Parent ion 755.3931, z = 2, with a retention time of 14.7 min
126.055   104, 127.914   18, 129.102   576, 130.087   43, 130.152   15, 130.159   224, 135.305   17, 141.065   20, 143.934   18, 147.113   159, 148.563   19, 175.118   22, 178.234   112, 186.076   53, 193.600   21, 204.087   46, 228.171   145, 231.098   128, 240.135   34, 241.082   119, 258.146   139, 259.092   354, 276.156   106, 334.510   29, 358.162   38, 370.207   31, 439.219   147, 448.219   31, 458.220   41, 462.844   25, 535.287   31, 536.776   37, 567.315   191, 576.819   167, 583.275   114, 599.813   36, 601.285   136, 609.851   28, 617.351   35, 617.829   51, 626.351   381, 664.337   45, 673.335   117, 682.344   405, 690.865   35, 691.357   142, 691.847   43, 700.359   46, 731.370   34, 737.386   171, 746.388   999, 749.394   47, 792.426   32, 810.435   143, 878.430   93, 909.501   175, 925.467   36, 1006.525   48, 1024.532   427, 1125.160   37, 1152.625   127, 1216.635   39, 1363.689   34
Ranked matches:
#1 EEVKDVKDKYEK | 99%
Modified residues: none
Error: -0.4 ppm
Explained intensity: 79%
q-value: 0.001
Protein match: 2-oxoglutarate dehydrogenase, mitochondrial-like (LOC103519217, A0A1S4EN41)
Species: Diaphorina citri
Measured neutral mass: 1508.772 Da
Explained peaks:
746.388  precursor-18^2
129.102  y1-18
1024.532  y8
682.344  y5
626.351  y10^2
259.092  b2
567.315  y4
909.501  y7
576.819  y9^2
147.113  y1
439.219  y3
228.171  internal VK
810.435  y6
258.146  y2-18
601.285  b5
231.098  a2
1152.625  y9
241.082  b2-18
673.335  b11-18^2
583.275  b5-18
276.156  y2
617.829  b10^2
1006.525  y8-18
700.359  b6
664.337  y5-18
130.087  y1-17
1216.635  b10-18
358.162  b3
925.467  b8-18
617.351  y10-18^2
690.865  y11^2
1363.689  b11
792.426  y6-18
535.287  internal KDKY

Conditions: The specimen is from Diaphorina citri. The spectra come from peptides that were not subjected to protease digestion. Spectra from Orbitrap Fusion Lumos.